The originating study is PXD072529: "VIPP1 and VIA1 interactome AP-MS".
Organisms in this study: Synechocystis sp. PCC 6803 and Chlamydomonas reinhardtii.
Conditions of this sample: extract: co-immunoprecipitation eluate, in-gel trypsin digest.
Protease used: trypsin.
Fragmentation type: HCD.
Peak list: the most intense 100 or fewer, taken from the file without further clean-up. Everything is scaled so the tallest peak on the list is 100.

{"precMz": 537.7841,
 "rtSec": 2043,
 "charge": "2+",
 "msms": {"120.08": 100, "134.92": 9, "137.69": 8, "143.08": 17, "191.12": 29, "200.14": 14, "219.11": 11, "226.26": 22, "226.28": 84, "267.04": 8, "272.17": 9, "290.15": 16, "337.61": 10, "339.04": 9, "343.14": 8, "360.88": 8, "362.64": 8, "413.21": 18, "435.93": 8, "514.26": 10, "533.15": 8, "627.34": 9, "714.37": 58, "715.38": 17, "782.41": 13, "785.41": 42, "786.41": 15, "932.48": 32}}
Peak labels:
* 413.21 = y3 +HEK
* 514.26 = y4 +T
* 627.34 = y5 +L
* 714.37 = y6 +S
* 785.41 = y7 +A
* 932.48 = y8 +F
* 143.08 = b2 +AA
* 290.15 = b3 +F
* 191.12 = int(AF-CO)
* 219.11 = int(AF)
* 120.08 = imm F
* 715.38 = y6 M+1
* 786.41 = y7 M+1
Best match: AAFASLTHEK
Assignment confidence: 99%
Formula: C48H75N13O15 | Theoretical neutral mass: 1073.5506 Da | Matched intensity: 62% | Bonds covered: 6 of 9 | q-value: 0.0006 | Protein: Coatomer subunit beta (CHLRE_04g217921v5, A0A2K3DTG4) | Species: Chlamydomonas reinhardtii | Neutral mass: 1073.554 Da | Residues whose order the peaks leave open: H8-K10